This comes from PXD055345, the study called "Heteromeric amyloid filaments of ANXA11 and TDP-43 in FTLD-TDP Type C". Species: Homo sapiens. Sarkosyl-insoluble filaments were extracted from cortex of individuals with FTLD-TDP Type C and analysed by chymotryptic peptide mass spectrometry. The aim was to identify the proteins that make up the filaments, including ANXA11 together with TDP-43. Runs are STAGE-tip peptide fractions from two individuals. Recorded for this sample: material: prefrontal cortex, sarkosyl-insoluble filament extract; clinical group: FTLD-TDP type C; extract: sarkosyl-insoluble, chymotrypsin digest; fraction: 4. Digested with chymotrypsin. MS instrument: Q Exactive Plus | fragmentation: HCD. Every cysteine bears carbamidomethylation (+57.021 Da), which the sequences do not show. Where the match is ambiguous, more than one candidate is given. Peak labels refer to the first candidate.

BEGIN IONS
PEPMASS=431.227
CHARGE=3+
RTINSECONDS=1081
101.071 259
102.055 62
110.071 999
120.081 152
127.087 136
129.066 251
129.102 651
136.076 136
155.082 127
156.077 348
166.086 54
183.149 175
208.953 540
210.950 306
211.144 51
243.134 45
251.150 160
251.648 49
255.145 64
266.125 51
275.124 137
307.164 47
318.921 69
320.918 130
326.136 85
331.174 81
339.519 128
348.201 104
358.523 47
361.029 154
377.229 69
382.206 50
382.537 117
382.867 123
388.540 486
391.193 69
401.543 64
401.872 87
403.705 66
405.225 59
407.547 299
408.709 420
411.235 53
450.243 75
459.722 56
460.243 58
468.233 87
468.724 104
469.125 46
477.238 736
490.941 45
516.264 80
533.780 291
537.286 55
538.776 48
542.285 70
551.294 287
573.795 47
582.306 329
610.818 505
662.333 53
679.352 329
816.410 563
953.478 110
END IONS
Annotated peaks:
ion	m/z
y1	166.086
y3	450.243
y4	551.294
y5	679.352
y6	816.410
y6++	408.709
y7++	477.238
y8++	533.780
y9++	582.306
y9+++	388.540
y10++	610.818
y10+++	407.547
b2	129.066
b6++	307.164
y5-H2O++	331.174
y7-H2O++	468.233
y7-NH3++	468.724
y9-NH3++	573.795
a2	101.071
int GP-CO	127.087
int GP	155.082
int PL-CO	183.149
int PL	211.144
int LH	251.150
int HQ	266.125
int HH	275.124
int PLH	348.201
int GPLH	405.225
int LHHQ	516.264
imm. H	110.071
imm. F	120.081
Assignment: AGPLHHQTQRF (secure, 99%)
Modifications: none; Formula: C57H86N20O15; Intensity explained: 65%; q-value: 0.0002; Protein match: ELAV-like protein 3 (ELAVL3, Q14576); Organism: Homo sapiens; Order not shown by the fragments: Q9-R10